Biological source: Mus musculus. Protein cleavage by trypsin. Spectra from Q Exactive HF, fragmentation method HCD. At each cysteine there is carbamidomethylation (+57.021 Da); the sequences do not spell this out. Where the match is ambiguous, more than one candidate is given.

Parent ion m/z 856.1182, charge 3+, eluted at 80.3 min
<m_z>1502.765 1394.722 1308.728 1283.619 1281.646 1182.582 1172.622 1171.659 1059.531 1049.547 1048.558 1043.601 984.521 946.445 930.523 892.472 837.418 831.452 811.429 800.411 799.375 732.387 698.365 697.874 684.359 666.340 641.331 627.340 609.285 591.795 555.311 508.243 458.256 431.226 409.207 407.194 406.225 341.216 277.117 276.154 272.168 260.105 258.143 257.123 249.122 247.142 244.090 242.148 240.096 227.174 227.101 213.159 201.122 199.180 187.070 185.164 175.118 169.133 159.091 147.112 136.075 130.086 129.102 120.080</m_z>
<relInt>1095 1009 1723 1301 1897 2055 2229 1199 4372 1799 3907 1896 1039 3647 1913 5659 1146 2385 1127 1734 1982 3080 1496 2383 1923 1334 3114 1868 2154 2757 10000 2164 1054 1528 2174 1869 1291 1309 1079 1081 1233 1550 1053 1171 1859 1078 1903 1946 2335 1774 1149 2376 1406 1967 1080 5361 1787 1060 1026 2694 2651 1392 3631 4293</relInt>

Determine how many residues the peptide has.
Residue count: 23.

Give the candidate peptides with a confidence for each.
KFHGILDQGEGVLIIFDEPPVDK
P(correct): 99%
Other candidates: none close

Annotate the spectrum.
- y5, 555.311
- y9, 1059.531
- imm. F, 120.080
- y8, 946.445
- y1-H2O, 129.102
- b12²⁺, 641.331
- b11²⁺, 591.795
- y1, 147.112
- b13²⁺, 697.874
- y10, 1172.622
- int. PPVD, 409.207
- b11, 1182.582
- y7, 799.375
- y6, 684.359
- int. GEG, 244.090
- b12, 1281.646
- y1-NH3, 130.086
- y6-H2O, 666.340
- b7²⁺, 406.225
- y4, 458.256
- b13, 1394.722

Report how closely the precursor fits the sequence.
Compared with the calculated m/z (856.1232), the error amounts to -5.9 ppm.

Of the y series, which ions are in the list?
y1, y4, y5, y6, y7, y8, y9 and y10.

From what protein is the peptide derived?
26S proteasome non-ATPase regulatory subunit 11 (Psmd11, Q8BG32), residues 373 to 395.

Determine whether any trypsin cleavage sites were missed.
Cleavage was missed after K1, for a total of 1.